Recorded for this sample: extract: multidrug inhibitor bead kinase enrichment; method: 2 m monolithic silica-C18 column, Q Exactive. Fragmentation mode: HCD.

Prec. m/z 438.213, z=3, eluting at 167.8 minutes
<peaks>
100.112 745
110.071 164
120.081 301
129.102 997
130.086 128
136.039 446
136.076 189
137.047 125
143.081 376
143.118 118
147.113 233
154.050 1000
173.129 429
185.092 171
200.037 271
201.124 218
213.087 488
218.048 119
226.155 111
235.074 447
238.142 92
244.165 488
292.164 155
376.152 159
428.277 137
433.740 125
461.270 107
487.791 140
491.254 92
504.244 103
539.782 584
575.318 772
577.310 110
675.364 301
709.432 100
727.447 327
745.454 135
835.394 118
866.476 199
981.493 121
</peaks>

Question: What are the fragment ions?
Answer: y(1) (147.113) | y(2) (244.165) | y(5) (575.318) | y(7) (866.476) | y(7)++ (433.740) | y(8)++ (491.254) | y(9)++ (539.782) | b(2) (235.074) | y(1)-H2O (129.102) | y(1)-NH3 (130.086) | y(2)-H2O (226.155) | int PDY (376.152) | int PDYK (504.244) | immonium F (120.081) | immonium Y (136.076)

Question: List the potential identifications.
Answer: {"SM[Oxidation]PDYKPSFPK": "99%"}